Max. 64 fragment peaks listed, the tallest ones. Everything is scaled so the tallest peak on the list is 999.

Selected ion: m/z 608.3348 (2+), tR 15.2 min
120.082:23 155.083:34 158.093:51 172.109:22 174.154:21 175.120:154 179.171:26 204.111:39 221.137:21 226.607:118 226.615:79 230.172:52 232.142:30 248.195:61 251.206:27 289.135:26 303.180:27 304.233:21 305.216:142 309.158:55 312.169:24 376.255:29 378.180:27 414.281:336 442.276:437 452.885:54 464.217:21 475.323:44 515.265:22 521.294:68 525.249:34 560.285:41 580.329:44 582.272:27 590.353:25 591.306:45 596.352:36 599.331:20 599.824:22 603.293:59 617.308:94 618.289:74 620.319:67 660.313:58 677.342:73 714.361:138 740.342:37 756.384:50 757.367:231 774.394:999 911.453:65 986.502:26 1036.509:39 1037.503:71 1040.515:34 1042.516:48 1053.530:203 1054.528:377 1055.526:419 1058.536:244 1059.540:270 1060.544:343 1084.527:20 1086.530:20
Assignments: {"120.082": "immonium F", "155.083": "int. PG", "158.093": "y1-NH3", "175.120": "y1", "232.142": "y2", "305.216": "cleaved tag", "309.158": "int. PGPG", "414.281": "a1", "442.276": "b1", "596.352": "b3", "599.331": "p-H2O^2", "599.824": "p-NH3^2", "603.293": "y6-NH3", "620.319": "y6", "660.313": "y7-NH3", "677.342": "y7", "756.384": "y8-H2O", "757.367": "y8-NH3", "774.394": "y8"}
Candidate peptides:
  [+304.2071]-HPGPGSFGR (high, 99%)
Mods: a TMTpro tag on the N-terminus
Molecular formula: C48[13C]7H83N15[15N]2O14
Monoisotopic mass: 1214.6481 Da
Matched intensity: 45%
Backbone bonds with an ion: 5 of 8
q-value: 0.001
Observed mass: 1214.655 Da

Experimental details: The specimen is from Mus musculus. Sample conditions: run type: fraction series; material: neocortex; fraction: basic pH fraction 64. The digesting enzyme was trypsin. Spectra were recorded on Orbitrap Exploris 480 using HCD fragmentation.